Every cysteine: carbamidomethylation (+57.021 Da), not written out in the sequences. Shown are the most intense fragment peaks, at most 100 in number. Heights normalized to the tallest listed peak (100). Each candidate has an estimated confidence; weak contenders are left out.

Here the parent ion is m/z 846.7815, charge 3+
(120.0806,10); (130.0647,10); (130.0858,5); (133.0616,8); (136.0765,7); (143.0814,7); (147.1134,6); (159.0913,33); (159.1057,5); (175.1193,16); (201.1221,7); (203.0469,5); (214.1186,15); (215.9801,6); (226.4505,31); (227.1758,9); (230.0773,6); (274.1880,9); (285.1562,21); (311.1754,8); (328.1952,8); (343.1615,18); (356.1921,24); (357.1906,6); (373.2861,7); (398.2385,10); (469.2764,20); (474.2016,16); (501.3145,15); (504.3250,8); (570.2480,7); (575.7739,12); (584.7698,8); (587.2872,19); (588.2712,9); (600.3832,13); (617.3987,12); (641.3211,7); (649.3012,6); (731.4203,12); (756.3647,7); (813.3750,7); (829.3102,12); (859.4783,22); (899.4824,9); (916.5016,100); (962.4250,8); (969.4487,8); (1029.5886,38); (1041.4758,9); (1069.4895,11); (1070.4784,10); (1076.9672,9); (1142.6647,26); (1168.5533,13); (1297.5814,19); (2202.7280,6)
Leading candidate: AAAAALGDDPDTVEVLIGQMVNLVR (almost certain)
Modifications: none; Elemental formula: C109H184N30O37S; Monoisotopic mass: 2537.3159 Da; Backbone bonds with an ion: 18 of 24; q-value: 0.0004; Observed mass: 2537.323 Da
Peak labels: b2 at 143.0814, y1 at 175.1193, int(TV) at 201.1221, b3 at 214.1186, int(LI) at 227.1758, y2 at 274.1880, b4 at 285.1562, a5 at 328.1952, b5 at 356.1921, b6 at 469.2764, y4 at 501.3145, y5 at 600.3832, b8 at 641.3211, y6 at 731.4203, y7 at 859.4783, y8-NH3 at 899.4824, y8 at 916.5016, y9 at 1029.5886, b12 at 1069.4895, y10 at 1142.6647, b13 at 1168.5533, b14 at 1297.5814

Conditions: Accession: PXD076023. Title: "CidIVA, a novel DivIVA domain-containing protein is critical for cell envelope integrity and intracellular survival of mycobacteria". Recorded for this sample: organism: Mycobacterium smegmatis; material: cell lysate immunoprecipitate; treatment: anti-FLAG pull-down; time: 12 h growth. The digesting enzyme was trypsin. Mass spectrometer orbitrap, fragmentation HCD.